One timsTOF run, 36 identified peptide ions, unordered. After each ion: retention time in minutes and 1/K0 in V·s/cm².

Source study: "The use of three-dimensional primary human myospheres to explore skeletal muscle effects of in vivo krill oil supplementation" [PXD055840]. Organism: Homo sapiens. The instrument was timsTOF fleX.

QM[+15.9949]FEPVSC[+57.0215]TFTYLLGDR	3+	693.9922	40.0	0.958
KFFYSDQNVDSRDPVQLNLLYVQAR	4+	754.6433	33.2	0.996
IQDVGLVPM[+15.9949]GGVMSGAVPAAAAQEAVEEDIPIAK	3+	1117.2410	39.6	1.228
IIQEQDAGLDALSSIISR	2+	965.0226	38.9	1.153
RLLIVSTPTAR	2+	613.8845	20.3	0.917
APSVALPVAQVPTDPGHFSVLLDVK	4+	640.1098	38.4	0.894
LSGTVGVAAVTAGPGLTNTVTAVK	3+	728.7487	31.2	0.991
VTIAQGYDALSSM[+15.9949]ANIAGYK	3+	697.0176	32.3	0.951
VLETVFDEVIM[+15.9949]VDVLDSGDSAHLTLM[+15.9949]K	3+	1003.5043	41.9	1.208
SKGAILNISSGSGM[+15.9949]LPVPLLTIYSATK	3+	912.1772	39.8	0.968
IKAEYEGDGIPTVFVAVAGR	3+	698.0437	33.7	0.856
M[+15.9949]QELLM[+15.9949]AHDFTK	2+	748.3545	20.1	1.007
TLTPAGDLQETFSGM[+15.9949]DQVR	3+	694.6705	29.9	0.941
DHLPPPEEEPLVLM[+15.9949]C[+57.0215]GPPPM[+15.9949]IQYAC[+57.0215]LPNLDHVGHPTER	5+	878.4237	33.4	1.072
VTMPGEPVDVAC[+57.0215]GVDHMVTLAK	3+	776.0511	33.6	1.008
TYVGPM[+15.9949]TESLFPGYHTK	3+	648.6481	26.7	0.885
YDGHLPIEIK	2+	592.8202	24.0	0.924
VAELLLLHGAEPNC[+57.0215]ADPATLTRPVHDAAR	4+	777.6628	28.3	1.011
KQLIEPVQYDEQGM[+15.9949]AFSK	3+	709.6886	22.6	0.859
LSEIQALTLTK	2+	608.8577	29.2	0.889
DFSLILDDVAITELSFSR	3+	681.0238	42.1	0.925
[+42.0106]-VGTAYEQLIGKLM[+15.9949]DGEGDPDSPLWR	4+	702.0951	36.4	0.936
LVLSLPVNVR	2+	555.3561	33.9	0.868
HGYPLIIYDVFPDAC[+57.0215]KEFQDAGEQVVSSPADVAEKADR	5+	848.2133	38.2	1.042
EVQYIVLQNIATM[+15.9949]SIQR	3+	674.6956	35.9	0.892
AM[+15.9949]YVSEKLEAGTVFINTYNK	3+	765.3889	29.3	1.006
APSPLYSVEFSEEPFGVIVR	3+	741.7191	40.8	0.970
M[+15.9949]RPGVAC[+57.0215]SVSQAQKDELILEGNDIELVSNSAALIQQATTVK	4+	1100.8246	40.5	1.159
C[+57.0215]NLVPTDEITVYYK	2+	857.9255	31.5	1.074
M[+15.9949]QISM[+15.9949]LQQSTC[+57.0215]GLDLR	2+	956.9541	25.8	1.102
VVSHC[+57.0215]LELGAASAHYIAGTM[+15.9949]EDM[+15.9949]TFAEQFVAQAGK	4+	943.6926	34.1	1.121
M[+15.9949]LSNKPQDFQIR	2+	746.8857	17.5	0.986
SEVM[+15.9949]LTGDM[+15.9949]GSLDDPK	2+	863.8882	20.0	1.071
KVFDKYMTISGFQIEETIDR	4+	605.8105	32.6	0.884
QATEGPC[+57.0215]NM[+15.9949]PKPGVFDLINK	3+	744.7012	27.6	0.876
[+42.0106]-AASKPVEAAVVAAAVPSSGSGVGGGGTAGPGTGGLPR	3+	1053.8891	32.5	1.262